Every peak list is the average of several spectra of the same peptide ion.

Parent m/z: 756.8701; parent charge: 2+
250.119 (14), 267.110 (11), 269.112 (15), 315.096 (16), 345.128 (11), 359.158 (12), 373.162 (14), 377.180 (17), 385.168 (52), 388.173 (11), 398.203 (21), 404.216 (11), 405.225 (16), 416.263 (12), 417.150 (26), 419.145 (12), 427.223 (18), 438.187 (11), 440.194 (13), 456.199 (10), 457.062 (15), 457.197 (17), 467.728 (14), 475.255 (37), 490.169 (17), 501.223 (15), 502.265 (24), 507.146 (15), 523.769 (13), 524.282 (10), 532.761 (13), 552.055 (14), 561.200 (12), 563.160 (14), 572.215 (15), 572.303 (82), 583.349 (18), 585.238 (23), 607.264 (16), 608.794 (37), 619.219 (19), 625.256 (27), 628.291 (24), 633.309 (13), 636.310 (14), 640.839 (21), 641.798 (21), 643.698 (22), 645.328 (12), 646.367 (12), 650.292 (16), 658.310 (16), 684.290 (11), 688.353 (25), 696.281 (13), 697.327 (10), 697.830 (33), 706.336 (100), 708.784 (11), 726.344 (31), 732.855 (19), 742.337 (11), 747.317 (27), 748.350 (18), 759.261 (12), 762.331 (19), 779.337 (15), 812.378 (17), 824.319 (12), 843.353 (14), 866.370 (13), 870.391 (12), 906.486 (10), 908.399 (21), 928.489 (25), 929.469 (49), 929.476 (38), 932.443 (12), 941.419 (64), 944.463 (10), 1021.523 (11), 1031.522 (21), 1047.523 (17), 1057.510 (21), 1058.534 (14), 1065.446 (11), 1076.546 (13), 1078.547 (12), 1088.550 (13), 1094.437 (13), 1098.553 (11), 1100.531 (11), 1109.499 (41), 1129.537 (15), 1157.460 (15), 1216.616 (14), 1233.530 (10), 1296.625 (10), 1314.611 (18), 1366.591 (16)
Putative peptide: TPGEAEEQVPAWAK
Est. probability: 99%
Modified residues: none | Share of listed intensity explained: 32% | Bond coverage: 9 of 13 | Order taken from the database: G3-E4, E7-V9, W12-A13
Annotated peaks: 404.216 = y3+, 475.255 = y4+, 572.303 = y5+, 928.489 = y8+, 1057.510 = y9+, 1314.611 = y12+, 706.336 = y13++, 385.168 = b4+, 456.199 = b5+, 585.238 = b6+, 941.419 = b9+, 1109.499 = b11+, 1366.591 = b13+, 1296.625 = y12-H2O+, 697.327 = y13-H2O++, 697.830 = y13-NH3++, 438.187 = b5-H2O+, 696.281 = b7-H2O+, 824.319 = b8-H2O+, 748.350 = p-NH3++

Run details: Biological source: Zea mays. The data were collected using CID fragmentation.